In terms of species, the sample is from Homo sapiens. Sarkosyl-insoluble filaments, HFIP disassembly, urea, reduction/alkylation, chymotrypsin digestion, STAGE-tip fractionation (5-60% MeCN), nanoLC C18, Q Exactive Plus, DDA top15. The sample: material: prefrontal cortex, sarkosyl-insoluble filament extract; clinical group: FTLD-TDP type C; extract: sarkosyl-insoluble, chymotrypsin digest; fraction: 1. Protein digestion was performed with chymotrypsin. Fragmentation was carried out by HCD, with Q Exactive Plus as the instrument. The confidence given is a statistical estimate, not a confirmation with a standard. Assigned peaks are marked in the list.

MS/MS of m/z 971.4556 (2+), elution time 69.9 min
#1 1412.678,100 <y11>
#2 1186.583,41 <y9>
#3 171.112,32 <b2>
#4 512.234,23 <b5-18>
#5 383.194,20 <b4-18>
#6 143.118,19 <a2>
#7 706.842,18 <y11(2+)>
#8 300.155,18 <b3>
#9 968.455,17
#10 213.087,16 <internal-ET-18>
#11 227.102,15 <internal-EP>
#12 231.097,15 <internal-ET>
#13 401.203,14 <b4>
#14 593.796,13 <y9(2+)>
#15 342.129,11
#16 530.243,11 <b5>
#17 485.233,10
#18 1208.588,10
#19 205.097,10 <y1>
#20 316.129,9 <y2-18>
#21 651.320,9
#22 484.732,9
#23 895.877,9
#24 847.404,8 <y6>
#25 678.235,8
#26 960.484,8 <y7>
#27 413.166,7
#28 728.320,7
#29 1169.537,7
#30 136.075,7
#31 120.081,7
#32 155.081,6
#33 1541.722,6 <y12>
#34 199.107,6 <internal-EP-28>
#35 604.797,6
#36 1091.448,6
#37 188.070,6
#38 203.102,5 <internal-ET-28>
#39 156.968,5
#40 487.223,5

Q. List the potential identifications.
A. AVETEPEPELRQQTEW (90%)

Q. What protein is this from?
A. Apolipoprotein E (APOE, P02649), residues 23 to 38.

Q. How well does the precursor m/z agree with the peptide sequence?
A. Taking 971.4631 as the calculated m/z, the error equals -7.7 ppm.

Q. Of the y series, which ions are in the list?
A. y1, y6, y7, y9, y11 and y12.